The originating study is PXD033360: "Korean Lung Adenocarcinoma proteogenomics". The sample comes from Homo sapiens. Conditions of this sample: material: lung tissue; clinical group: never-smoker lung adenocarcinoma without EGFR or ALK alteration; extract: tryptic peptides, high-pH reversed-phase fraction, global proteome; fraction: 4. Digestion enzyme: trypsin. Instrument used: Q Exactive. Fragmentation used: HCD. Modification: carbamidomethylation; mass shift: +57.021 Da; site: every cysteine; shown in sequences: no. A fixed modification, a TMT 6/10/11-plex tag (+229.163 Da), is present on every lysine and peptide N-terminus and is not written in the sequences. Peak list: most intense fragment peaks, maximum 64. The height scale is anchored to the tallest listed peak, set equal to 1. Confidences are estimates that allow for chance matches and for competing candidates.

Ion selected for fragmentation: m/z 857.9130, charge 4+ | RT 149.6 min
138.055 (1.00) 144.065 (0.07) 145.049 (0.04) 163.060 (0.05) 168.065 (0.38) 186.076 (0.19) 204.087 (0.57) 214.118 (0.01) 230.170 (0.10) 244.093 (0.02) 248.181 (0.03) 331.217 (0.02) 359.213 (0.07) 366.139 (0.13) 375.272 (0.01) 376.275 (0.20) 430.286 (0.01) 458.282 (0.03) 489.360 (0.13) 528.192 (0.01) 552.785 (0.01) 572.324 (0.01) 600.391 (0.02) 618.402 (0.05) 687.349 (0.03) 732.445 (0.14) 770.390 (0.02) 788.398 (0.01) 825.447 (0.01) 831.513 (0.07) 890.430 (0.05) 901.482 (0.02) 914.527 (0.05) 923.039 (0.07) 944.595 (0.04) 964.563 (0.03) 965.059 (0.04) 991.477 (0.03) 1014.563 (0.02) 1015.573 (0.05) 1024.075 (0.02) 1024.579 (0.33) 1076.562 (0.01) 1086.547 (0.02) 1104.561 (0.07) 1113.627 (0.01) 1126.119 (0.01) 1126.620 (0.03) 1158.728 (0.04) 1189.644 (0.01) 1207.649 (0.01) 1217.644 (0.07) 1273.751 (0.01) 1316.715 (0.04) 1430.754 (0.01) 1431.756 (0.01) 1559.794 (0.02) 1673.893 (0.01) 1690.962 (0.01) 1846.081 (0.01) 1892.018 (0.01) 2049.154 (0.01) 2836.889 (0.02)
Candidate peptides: {"EVN(HexNAc3Hex6)DTLLVNELK with an M+2 precursor": 0.90}
Molecular formula: C136[13C]8H242N20[15N]2O71
Cleavages seen: 11 of 11
From protein: Periostin (POSTN, Q15063)
Neutral mass: 3427.623 Da (M+2 peak)
Annotated peaks: 376.28 -> y1; 489.36 -> y2; 618.40 -> y3; 732.45 -> y4; 831.51 -> y5; 944.60 -> y6; 1158.73 -> y8; 1273.75 -> y9; 359.21 -> b1; 458.28 -> b2; 572.32 -> b3; 687.35 -> b4; 788.40 -> b5; 901.48 -> b6; 1014.56 -> b7; 1113.63 -> b8; 600.39 -> y3-H2O; 770.39 -> b5-H2O; 331.22 -> a1; 430.29 -> a2; 138.06 -> HexNAc fragment; 144.07 -> HexNAc fragment; 168.07 -> HexNAc-2H2O; 186.08 -> HexNAc-H2O; 204.09 -> HexNAc; 366.14 -> HexHexNAc; 528.19 -> Hex2HexNAc; 923.04 -> Y0²⁺; 1024.58 -> Y1²⁺; 1126.12 -> Y2²⁺; 214.12 -> internal-VN; 244.09 -> internal-NE; 230.17 -> cleaved tag; 1015.57 -> b7 isotope; 1126.62 -> Y2²⁺ isotope